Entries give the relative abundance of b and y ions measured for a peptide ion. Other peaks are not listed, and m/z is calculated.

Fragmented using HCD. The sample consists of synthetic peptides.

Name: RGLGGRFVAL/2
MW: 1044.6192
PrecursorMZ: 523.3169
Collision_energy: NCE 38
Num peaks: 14
132.1019 45 y1+
203.1390 49 y2+
214.1299 3 b2+
299.1826 84 b6++
327.2139 12 b3+
372.7168 21 b7++
384.2354 12 b4+
422.2510 22 b8++
441.2568 27 b5+
457.7696 25 b9++
662.3984 7 y6+
719.4199 46 y7+
832.5040 34 y8+
889.5254 100 y9+

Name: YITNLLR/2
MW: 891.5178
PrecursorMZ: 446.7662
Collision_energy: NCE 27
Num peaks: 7
175.1190 3 y1+
277.1547 9 b2+
288.2030 2 y2+
401.2871 3 y3+
515.3300 8 y4+
616.3777 100 y5+
729.4617 11 y6+

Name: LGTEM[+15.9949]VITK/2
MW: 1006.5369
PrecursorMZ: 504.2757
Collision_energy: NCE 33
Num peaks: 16
147.1128 35 y1+
171.1128 34 b2+
248.1605 55 y2+
272.1605 8 b3+
361.2445 31 y3+
368.6991 2 y6++
401.2031 3 b4+
419.2230 8 y7++
447.7337 2 y8++
460.3130 19 y4+
548.2385 3 b5+
607.3484 38 y5+
647.3069 11 b6+
736.3909 34 y6+
837.4387 35 y7+
894.4601 100 y8+

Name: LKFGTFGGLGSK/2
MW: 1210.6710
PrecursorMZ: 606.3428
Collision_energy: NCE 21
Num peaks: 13
242.1863 49 b2+
291.1663 1 y3+
389.2547 10 b3+
518.2933 4 y6+
547.3239 1 b5+
549.8007 20 y11++
665.3617 7 y7+
694.3923 2 b6+
766.4094 6 y8+
823.4308 23 y9+
921.5193 2 b9+
970.4993 100 y10+
1065.5728 1 b11+

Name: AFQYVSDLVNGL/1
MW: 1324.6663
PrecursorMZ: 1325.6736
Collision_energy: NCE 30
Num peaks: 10
219.1128 18 b2+
303.1663 7 y3+
347.1714 100 b3+
510.2347 73 b4+
609.3031 51 b5+
696.3351 9 b6+
811.3621 19 b7+
924.4462 30 b8+
1023.5146 7 b9+
1194.5790 5 b11+